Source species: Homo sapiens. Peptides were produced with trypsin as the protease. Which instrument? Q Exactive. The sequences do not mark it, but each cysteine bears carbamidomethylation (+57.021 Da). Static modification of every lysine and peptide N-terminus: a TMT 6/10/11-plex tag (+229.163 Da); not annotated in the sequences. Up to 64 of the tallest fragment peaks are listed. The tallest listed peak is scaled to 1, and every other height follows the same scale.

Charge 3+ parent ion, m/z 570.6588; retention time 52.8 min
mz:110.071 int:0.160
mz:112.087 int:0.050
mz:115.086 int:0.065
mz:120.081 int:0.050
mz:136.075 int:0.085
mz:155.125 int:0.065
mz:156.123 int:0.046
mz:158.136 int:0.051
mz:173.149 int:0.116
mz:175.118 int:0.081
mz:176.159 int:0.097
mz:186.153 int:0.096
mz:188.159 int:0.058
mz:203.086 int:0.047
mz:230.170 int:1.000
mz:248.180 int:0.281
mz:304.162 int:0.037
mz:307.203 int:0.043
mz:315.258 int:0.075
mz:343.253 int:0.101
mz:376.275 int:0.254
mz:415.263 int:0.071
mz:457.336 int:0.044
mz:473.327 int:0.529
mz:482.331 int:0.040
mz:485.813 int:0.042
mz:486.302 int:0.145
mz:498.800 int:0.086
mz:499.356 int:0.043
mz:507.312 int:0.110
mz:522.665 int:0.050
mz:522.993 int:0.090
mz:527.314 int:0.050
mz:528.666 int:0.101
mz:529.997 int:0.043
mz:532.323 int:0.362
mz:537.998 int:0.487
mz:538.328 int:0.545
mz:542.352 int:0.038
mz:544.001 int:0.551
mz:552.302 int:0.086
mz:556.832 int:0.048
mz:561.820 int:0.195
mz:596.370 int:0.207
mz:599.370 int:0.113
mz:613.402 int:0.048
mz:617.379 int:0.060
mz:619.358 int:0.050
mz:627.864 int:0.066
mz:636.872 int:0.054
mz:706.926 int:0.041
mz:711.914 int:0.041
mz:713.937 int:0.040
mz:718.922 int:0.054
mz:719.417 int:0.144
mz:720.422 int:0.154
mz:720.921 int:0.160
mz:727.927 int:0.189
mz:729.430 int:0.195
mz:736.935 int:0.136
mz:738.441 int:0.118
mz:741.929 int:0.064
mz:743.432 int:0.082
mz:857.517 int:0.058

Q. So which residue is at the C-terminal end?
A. The residue is lysine (K).

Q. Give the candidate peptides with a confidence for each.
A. IRNPFRGS[+79.9663]PK
Conf.: 0.99

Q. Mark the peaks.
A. 376.275 = y1, 473.327 = y2, 343.253 = b1, 499.356 = b2, 613.402 = b3, 307.203 = b3²⁺, 857.517 = b5, 507.312 = b6²⁺, 542.352 = y3-H3PO4, 599.370 = y4-H3PO4, 482.331 = b2-NH3, 596.370 = b3-NH3, 498.800 = b6-NH3²⁺, 527.314 = b7-NH3²⁺, 315.258 = a1, 537.998 = prec-H3PO4³⁺, 112.087 = immonium R-NH3, 120.081 = immonium F, 230.170 = intact tag, 538.328 = prec-H3PO4³⁺+i

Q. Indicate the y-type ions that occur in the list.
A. y1 and y2.